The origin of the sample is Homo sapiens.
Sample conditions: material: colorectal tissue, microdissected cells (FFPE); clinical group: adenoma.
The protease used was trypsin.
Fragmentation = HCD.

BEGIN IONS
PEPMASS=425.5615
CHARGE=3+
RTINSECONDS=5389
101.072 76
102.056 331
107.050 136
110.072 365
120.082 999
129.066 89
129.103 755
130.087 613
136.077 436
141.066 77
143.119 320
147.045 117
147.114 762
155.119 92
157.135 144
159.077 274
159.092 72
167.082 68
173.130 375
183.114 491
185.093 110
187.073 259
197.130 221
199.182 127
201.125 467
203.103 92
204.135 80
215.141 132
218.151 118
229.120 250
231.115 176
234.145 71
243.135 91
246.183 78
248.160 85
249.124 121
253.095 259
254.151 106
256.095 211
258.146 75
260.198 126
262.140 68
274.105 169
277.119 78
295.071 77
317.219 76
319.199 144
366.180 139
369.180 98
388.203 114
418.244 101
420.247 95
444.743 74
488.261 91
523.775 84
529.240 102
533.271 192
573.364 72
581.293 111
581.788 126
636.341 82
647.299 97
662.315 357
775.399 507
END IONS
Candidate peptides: {"LDASILEDRDK": 0.99}
Modifications: none
Chemical formula: C53H91N15O21
Precursor mass error: +8.8 ppm
Bonds covered: 10 of 10
Source protein: Zinc finger protein ubi-d4 (DPF2, Q92785)
Residues: 197-207
Taxon: Homo sapiens
Assignments:
| m/z | ion |
|---|---|
| 102.06 | immonium E |
| 129.10 | y1-H2O |
| 130.09 | y1-NH3 |
| 147.11 | y1 |
| 201.13 | a2 |
| 229.12 | b2 |
| 256.10 | internal DAS-H2O |
| 262.14 | y2 |
| 274.11 | internal DAS |
| 369.18 | b4-H2O |
| 388.20 | y6 2+ |
| 418.24 | y3 |
| 444.74 | y7 2+ |
| 488.26 | y8 2+ |
| 523.78 | y9 2+ |
| 533.27 | y4 |
| 581.29 | y10 2+ |
| 662.32 | y5 |
| 775.40 | y6 |